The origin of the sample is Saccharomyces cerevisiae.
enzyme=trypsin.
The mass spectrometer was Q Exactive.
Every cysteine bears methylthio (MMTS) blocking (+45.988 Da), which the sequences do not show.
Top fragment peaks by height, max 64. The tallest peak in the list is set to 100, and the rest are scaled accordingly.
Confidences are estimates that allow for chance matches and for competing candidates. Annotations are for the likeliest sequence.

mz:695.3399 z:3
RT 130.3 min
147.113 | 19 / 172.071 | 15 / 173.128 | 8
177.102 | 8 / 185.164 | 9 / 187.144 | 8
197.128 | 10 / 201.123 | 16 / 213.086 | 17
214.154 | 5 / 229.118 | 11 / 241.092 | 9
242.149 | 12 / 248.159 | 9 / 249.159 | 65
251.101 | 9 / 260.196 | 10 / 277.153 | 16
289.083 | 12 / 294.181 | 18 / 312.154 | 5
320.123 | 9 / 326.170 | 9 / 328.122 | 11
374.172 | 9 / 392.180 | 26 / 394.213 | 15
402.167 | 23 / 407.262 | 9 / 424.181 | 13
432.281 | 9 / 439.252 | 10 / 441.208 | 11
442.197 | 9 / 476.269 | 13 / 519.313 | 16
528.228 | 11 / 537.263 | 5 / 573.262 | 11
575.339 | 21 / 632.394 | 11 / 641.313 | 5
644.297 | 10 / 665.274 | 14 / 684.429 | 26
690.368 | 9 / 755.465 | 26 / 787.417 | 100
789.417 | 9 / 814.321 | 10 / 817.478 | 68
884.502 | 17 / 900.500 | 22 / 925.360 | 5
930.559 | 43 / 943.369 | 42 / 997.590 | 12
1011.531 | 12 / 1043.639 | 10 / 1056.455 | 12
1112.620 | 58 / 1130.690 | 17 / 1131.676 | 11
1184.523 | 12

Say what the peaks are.
147.113 -> y1 | 251.101 -> a2 | 260.196 -> y2 | 312.154 -> int PDV | 326.170 -> int LPD | 394.213 -> y7++ | 476.269 -> y4 | 528.228 -> int PDVSE | 575.339 -> y5 | 641.313 -> int PDVSEL | 690.368 -> y6 | 787.417 -> y7 | 814.321 -> b6 | 900.500 -> y8 | 925.360 -> b7-H2O | 943.369 -> b7 | 1011.531 -> y9-NH3 | 1056.455 -> b8 | 1184.523 -> b9

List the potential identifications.
DYKYDEEIQLPDVSELK (0.99)

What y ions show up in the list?
y1, y2, y4, y5, y6, y7 and y8.

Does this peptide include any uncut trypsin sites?
1; cleavage was missed after K3.

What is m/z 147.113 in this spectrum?
The peak at m/z 147.113 comes from y1, that is, the last residue (K), charge 1+.